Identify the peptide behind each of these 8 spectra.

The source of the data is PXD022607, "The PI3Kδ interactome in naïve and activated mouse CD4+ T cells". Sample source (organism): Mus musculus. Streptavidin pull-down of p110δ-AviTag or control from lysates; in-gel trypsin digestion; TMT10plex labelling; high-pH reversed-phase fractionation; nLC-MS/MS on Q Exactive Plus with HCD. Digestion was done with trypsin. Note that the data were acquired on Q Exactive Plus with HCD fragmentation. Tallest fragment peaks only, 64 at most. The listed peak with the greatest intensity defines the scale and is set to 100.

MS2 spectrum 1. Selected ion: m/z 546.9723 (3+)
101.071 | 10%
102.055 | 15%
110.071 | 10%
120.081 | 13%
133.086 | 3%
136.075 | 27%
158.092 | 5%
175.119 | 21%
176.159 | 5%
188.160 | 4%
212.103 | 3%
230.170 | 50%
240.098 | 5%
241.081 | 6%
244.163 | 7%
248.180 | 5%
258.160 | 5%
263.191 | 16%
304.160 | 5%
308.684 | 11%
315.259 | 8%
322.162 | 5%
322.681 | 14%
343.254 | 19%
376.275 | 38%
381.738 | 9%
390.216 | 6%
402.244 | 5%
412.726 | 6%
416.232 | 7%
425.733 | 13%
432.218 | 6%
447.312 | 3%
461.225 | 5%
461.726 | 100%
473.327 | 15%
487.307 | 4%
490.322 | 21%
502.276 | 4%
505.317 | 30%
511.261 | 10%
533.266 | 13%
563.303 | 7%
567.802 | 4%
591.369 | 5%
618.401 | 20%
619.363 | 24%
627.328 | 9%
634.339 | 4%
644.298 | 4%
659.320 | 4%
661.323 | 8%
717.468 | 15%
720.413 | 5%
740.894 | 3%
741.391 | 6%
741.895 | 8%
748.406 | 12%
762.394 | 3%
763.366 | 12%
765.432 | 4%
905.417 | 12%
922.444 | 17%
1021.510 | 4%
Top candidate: (+229.16)-REEYDVLEK(+229.16) [99%]
Calculated mass: 1637.9030 Da
Mass error: -4.9 ppm
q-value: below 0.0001
Source protein: T-cell surface glycoprotein CD3 zeta chain (Cd247, P24161)
Protein positions: 80-88
Species: Mus musculus
Precursor neutral mass: 1637.895 Da
Stretches of unproven order: Y4-D5
Identified fragments: 102.055 [imm. E]; 136.075 [imm. Y]; 230.170 [cleaved tag]; 258.160 [b2(2+)]; 322.681 [b3(2+)]; 376.275 [y1]; 461.726 [b5(2+)]; 487.307 [y2-H2O]; 505.317 [y2]; 511.261 [b6(2+)]; 567.802 [b7(2+)]; 618.401 [y3]; 627.328 [y8(2+)]; 717.468 [y4]; 905.417 [b5-NH3]; 922.444 [b5]; 1021.510 [b6]

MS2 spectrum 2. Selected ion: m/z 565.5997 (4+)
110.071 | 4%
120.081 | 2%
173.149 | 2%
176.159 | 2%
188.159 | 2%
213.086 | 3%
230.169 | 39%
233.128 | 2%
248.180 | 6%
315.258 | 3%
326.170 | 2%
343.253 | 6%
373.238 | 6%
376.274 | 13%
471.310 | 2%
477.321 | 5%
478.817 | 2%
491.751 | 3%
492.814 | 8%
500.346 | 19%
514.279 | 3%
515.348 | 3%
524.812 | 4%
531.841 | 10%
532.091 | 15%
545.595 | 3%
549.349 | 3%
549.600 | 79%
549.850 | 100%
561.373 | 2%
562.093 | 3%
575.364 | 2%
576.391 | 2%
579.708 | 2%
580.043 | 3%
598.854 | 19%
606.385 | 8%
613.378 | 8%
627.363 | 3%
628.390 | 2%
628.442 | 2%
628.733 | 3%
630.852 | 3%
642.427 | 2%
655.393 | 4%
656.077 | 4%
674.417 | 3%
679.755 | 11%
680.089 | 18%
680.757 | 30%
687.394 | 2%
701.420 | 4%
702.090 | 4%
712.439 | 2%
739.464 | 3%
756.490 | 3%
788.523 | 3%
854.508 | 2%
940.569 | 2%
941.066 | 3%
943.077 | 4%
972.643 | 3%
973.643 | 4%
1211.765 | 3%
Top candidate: (+229.16)-M(+15.99)NSIK(+229.16)PDLIQLRK(+229.16) [90%]
Calculated mass: 2258.3753 Da
Mass error: -2.5 ppm
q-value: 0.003
Precursor neutral mass: 2258.370 Da
Stretches of unproven order: M1-S3, I4-K5, P6-D7, I9-R12
Identified fragments: 230.169 [cleaved tag]; 376.274 [y1]; 500.346 [y6(2+)]; 514.279 [b3-CH4SO]; 515.348 [y2-NH3]; 524.812 [b5(2+)]; 549.349 [y7-NH3(2+)]; 549.600 [precursor-CH4SO(4+)]; 549.850 [precursor-CH4SO(4+) isotope]; 561.373 [y10(3+)]; 606.385 [y8(2+)]; 627.363 [b4-CH4SO]; 630.852 [b7(2+)]; 687.394 [b8(2+)]; 756.490 [y4-NH3]; 1211.765 [y8]

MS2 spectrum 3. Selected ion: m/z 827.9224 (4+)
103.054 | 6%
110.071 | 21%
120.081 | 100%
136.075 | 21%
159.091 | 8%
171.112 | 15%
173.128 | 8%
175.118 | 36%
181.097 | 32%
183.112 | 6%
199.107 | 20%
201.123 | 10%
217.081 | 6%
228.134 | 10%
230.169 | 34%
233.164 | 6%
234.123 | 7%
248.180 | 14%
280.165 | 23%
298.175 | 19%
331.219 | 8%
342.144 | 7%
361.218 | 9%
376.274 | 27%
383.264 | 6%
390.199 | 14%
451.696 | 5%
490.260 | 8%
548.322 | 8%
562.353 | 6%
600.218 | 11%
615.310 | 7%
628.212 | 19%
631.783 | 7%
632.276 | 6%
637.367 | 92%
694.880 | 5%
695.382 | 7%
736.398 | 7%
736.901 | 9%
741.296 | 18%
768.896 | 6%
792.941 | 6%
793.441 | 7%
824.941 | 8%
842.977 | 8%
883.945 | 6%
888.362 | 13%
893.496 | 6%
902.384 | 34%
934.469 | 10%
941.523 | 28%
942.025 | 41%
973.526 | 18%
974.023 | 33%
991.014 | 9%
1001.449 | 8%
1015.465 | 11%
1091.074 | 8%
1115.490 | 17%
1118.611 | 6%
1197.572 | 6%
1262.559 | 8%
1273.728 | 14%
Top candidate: (+229.16)-C(+57.02)PQGDDILSILTGVNYDVSNK(+229.16)DDRR [90%]
Calculated mass: 3307.6872 Da
Mass error: -8.1 ppm
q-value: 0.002
Source protein: Caspase-8 (Casp8, O89110)
Protein positions: 435-459
Species: Mus musculus
Precursor neutral mass: 3307.660 Da
Stretches of unproven order: P2-Q3, G4-D6, S9-I10, G13-D23
Identified fragments: 136.075 [imm. Y]; 175.118 [y1]; 230.169 [cleaved tag]; 331.219 [y2]; 390.199 [b1]; 615.310 [b3]; 883.945 [y13(2+)]; 902.384 [b6]; 934.469 [y14(2+)]; 991.014 [y15(2+)]; 1015.465 [b7]; 1091.074 [y17(2+)]; 1197.572 [b9-H2O]

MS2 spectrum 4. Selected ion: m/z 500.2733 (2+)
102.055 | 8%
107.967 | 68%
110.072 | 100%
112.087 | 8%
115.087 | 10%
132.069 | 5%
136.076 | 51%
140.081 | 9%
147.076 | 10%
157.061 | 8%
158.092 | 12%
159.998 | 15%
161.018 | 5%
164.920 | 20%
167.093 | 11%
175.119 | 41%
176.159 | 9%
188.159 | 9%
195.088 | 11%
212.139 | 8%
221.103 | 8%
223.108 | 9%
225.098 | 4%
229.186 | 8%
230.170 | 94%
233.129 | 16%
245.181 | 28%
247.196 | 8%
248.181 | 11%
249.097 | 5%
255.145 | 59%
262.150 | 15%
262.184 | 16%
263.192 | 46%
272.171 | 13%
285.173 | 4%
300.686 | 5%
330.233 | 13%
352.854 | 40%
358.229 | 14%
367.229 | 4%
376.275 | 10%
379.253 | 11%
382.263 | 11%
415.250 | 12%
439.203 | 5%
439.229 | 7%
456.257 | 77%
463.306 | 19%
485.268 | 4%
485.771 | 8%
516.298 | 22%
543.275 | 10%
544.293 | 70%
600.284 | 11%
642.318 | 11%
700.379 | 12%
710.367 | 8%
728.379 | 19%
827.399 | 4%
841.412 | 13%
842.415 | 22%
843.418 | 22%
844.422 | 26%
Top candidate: (+229.16)-QGEPSPR [95%]
Calculated mass: 998.5348 Da
Mass error: -2.7 ppm
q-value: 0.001
Source protein: Structure-specific endonuclease subunit SLX4 (Slx4, Q6P1D7)
Protein positions: 397-403
Species: Mus musculus
Precursor neutral mass: 998.532 Da
Stretches of unproven order: P4-S5
Identified fragments: 102.055 [imm. E]; 112.087 [imm. R-NH3]; 158.092 [y1-NH3]; 175.119 [y1]; 230.170 [cleaved tag]; 255.145 [y2-NH3]; 272.171 [y2]; 330.233 [a1]; 358.229 [b1]; 415.250 [b2]; 439.229 [y4-NH3]; 456.257 [y4]; 516.298 [a3]; 544.293 [b3]; 642.318 [y6]; 700.379 [a5]; 710.367 [b5-H2O]; 728.379 [b5]

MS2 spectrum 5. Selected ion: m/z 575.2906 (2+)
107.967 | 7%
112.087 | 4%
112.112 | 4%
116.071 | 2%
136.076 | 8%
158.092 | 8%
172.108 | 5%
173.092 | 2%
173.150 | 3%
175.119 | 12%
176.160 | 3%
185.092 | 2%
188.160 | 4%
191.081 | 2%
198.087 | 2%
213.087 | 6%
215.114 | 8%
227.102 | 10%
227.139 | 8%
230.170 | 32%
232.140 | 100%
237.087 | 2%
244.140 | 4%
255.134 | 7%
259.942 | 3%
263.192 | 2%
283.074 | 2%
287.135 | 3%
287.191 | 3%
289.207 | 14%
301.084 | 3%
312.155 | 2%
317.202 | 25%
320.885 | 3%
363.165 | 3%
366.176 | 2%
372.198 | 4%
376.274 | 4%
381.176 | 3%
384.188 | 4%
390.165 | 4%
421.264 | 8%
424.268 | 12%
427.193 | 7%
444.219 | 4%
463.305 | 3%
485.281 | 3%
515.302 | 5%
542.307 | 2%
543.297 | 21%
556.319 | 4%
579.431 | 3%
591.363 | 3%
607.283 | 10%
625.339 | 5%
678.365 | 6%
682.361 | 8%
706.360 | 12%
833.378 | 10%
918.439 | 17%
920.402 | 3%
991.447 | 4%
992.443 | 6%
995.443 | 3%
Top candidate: (+229.16)-SPEYPDGR [98%]
Calculated mass: 1148.5665 Da
Mass error: +0.1 ppm
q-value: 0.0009
Source protein: Acetyl-CoA carboxylase 1 (Acaca, Q5SWU9)
Protein positions: 1667-1674
Species: Mus musculus
Precursor neutral mass: 1148.567 Da
Stretches of unproven order: P2-E3, P5-D6
Identified fragments: 112.087 [imm. R-NH3]; 136.076 [imm. Y]; 158.092 [y1-NH3]; 175.119 [y1]; 185.092 [internal-PD-CO]; 213.087 [internal-PD]; 215.114 [y2-NH3]; 227.102 [internal-PE]; 230.170 [cleaved tag]; 232.140 [y2]; 289.207 [a1]; 317.202 [b1]; 390.165 [internal-PEY]; 427.193 [y4-NH3]; 444.219 [y4]; 515.302 [a3]; 543.297 [b3]; 607.283 [y5]; 678.365 [a4]; 706.360 [b4]; 833.378 [y7]; 918.439 [b6]

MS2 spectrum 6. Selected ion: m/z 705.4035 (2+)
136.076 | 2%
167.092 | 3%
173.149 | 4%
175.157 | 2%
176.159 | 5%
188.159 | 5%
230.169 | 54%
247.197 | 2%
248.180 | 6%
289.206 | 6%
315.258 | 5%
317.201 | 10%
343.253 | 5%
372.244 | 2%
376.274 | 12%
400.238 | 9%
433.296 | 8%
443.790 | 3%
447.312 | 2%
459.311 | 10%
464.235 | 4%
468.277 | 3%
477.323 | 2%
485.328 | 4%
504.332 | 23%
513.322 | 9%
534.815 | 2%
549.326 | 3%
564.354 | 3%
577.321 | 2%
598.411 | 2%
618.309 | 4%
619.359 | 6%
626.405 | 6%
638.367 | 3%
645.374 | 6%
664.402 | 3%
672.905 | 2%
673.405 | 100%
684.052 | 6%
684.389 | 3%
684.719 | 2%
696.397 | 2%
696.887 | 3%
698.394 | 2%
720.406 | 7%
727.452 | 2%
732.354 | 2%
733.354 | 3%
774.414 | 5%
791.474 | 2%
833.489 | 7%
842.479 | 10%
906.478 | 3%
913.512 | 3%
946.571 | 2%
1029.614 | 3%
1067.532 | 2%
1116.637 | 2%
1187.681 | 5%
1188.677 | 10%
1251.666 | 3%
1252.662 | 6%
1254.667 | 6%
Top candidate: (+229.16)-SM(+15.99)ILTDAGK(+229.16) [99%]
Calculated mass: 1408.8001 Da
Mass error: -5.5 ppm
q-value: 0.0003
Source protein: Rho GTPase-activating protein 15 (Arhgap15, Q811M1)
Protein positions: 51-59
Species: Mus musculus
Precursor neutral mass: 1408.792 Da
Stretches of unproven order: none
Identified fragments: 230.169 [cleaved tag]; 289.206 [a1]; 317.201 [b1]; 376.274 [y1]; 400.238 [b2-CH4SO]; 433.296 [y2]; 464.235 [b2]; 504.332 [y3]; 513.322 [b3-CH4SO]; 549.326 [a3]; 577.321 [b3]; 619.359 [y4]; 626.405 [b4-CH4SO]; 673.405 [precursor-CH4SO(2+)]; 696.397 [precursor-H2O(2+)]; 696.887 [precursor-NH3(2+)]; 720.406 [y5]; 727.452 [b5-CH4SO]; 833.489 [y6]; 842.479 [b6-CH4SO]; 906.478 [b6]; 913.512 [b7-CH4SO]; 946.571 [y7]; 1029.614 [y8-CH4SO]

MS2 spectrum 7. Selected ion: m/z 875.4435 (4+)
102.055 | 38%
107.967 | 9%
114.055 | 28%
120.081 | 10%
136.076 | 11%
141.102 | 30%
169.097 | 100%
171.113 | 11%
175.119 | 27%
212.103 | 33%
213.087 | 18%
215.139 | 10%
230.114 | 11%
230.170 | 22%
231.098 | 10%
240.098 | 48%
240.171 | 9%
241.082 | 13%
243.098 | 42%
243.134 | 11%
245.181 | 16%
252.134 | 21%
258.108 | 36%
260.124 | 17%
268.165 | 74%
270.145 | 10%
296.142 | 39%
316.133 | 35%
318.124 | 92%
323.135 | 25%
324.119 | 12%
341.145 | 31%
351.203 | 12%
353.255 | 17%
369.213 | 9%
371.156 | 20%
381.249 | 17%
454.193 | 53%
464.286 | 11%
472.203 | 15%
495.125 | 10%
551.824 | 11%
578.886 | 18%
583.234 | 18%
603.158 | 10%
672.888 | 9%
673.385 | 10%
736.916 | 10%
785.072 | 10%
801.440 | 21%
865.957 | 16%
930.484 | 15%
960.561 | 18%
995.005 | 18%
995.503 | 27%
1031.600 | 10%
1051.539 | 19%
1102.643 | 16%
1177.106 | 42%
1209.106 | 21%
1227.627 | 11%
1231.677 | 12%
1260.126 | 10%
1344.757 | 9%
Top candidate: (+42.01)-AEQTEPAVITPAM(+15.99)LEEEEQLEAAGLEK(+229.16)ER [90%]
Calculated mass: 3497.7286 Da
Mass error: +4.6 ppm
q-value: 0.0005
Source protein: Lymphocyte-specific helicase (Hells, Q60848)
Protein positions: 2-30
Species: Mus musculus
Precursor neutral mass: 3497.745 Da
Stretches of unproven order: E5-T10, P11-M13, G24-E28
Identified fragments: 102.055 [imm. E]; 114.055 [b1]; 175.119 [y1]; 230.170 [cleaved tag]; 243.098 [b2]; 252.134 [internal-TPA-H2O]; 268.165 [internal-PAV]; 270.145 [internal-TPA]; 316.133 [internal-PAM(+15.99)]; 371.156 [b3]; 381.249 [internal-PAVI]; 454.193 [b4-H2O]; 472.203 [b4]; 551.824 [y8(2+)]; 583.234 [b5-H2O]; 672.888 [y10(2+)]; 673.385 [y10(2+) isotope]; 736.916 [y11(2+)]; 801.440 [y12(2+)]; 865.957 [y13(2+)]; 930.484 [y14(2+)]; 960.561 [y6]; 995.005 [y15(2+)]; 995.503 [y15(2+) isotope]; 1031.600 [y7]; 1051.539 [y16(2+)]; 1102.643 [y8]; 1177.106 [y19-CH4SO(2+)]; 1209.106 [y19(2+)]; 1231.677 [y9]; 1344.757 [y10]

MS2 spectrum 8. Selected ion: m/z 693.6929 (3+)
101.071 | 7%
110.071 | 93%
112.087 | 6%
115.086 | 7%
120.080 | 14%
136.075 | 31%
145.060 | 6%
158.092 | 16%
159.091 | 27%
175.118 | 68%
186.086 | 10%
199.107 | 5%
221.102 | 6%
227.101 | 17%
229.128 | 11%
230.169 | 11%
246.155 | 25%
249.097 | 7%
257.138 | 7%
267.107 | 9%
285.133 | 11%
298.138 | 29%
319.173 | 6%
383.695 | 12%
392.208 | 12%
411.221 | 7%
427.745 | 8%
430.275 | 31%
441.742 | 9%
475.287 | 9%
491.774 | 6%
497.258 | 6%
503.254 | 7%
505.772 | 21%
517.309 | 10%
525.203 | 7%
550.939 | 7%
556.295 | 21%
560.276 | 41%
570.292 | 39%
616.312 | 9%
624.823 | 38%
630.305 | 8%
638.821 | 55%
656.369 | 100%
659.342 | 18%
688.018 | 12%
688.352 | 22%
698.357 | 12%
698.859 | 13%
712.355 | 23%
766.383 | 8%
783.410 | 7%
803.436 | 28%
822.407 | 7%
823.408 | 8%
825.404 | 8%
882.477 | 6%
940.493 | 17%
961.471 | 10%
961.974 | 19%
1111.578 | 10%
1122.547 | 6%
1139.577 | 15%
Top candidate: (+229.16)-MRHEVQEHFPEALAR [99%]
Calculated mass: 2078.0683 Da
Mass error: -5.5 ppm
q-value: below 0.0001
Precursor neutral mass: 2078.057 Da
Stretches of unproven order: M1-R2, H3-E4, P10-E11, A12-L13
Identified fragments: 101.071 [imm. Q]; 110.071 [imm. H]; 112.087 [imm. R-NH3]; 120.080 [imm. F]; 158.092 [y1-NH3]; 175.118 [y1]; 199.107 [internal-PE-CO]; 227.101 [internal-PE]; 229.128 [y2-NH3]; 230.169 [cleaved tag]; 246.155 [y2]; 249.097 [internal-HE-H2O]; 257.138 [internal-HF-CO]; 267.107 [internal-HE]; 285.133 [internal-HF]; 298.138 [internal-PEA]; 319.173 [b3-NH3(2+)]; 383.695 [b4-NH3(2+)]; 392.208 [b4(2+)]; 411.221 [internal-PEAL]; 430.275 [y4]; 441.742 [b5(2+)]; 497.258 [b6-NH3(2+)]; 505.772 [b6(2+)]; 517.309 [b2]; 570.292 [b7(2+)]; 630.305 [b8-NH3(2+)]; 638.821 [b8(2+)]; 656.369 [y6]; 688.018 [precursor-NH3(3+)]; 688.352 [precursor-NH3(3+) isotope]; 712.355 [b9(2+)]; 766.383 [b4-NH3]; 783.410 [b4]; 803.436 [y7]; 825.404 [b11(2+)]; 882.477 [b5]; 940.493 [y8]; 1111.578 [a7]; 1122.547 [b7-NH3]; 1139.577 [b7]